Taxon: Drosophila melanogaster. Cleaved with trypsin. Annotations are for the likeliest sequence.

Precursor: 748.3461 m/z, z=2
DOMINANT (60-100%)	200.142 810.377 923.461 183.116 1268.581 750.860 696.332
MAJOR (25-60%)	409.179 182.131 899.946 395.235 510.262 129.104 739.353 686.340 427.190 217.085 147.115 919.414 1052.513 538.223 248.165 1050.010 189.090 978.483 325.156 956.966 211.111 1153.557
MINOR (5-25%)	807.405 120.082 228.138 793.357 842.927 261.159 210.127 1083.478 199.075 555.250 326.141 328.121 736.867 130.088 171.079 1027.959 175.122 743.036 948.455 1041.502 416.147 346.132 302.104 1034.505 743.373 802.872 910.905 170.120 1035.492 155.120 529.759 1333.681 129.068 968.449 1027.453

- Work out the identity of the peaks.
  120.082: Imm-F, 129.104: y1-H2O, 130.088: y1-NH3, 147.115: y1, 189.090: int(DT-CO), 199.075: int(DT-H2O), 200.142: a2, 210.127: b2-H2O, 211.111: b2-NH3, 217.085: int(DT), 228.138: b2, 248.165: y2, 302.104: int(GED), 325.156: b3-H2O, 326.141: b3-NH3, 328.121: int(DTE-H2O), 346.132: int(DTE), 395.235: y3, 416.147: int(NGED), 427.190: b4-NH3, 510.262: y4, 555.250: b5-H2O, 686.340: b6, 696.332: y6, 739.353: p-H2O++, 793.357: y7-NH3, 810.377: y7, 923.461: y8, 968.449: b9-H2O, 1034.505: y9-H2O, 1052.513: y9, 1083.478: b10-H2O, 1153.557: y10, 1268.581: y11

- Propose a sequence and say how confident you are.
  QVDTEINGEDFTK, probability 99%